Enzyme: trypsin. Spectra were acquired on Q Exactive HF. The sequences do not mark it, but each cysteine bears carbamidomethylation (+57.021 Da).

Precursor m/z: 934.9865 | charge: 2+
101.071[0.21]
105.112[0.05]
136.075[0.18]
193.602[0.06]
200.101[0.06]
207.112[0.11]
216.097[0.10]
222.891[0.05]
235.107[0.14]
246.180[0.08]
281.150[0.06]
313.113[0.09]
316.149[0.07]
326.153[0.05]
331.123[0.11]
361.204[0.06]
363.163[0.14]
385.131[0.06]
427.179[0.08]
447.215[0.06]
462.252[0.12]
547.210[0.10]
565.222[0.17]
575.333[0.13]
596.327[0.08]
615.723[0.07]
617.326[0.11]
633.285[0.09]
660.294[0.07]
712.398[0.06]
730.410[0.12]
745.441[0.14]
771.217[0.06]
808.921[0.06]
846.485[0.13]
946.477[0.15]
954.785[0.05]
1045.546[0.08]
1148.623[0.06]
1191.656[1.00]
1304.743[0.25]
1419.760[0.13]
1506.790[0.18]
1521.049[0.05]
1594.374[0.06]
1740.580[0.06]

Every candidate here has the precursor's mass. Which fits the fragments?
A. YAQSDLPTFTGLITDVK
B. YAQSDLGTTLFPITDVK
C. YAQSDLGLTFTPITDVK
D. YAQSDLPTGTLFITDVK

Choose A, YAQSDLPTFTGLITDVK. How many b and y ions match? 14 for A, 12 for B, 12 for C and 12 for D.

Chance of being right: 99%
Identified fragments:
- 101.071: imm(Q)
- 136.075: imm(Y)
- 200.101: internal-AQ
- 207.112: a2
- 216.097: internal-QS
- 235.107: b2
- 246.180: y2
- 313.113: internal-QSD-H2O
- 316.149: internal-SDL
- 331.123: internal-QSD
- 361.204: y3
- 363.163: b3
- 462.252: y4
- 547.210: b5-H2O
- 565.222: b5
- 575.333: y5
- 596.327: y11^2
- 617.326: internal-PTFTGL
- 660.294: b6-H2O
- 745.441: y7
- 808.921: y15-H2O^2
- 846.485: y8
- 1191.656: y11
- 1304.743: y12
- 1419.760: y13
- 1506.790: y14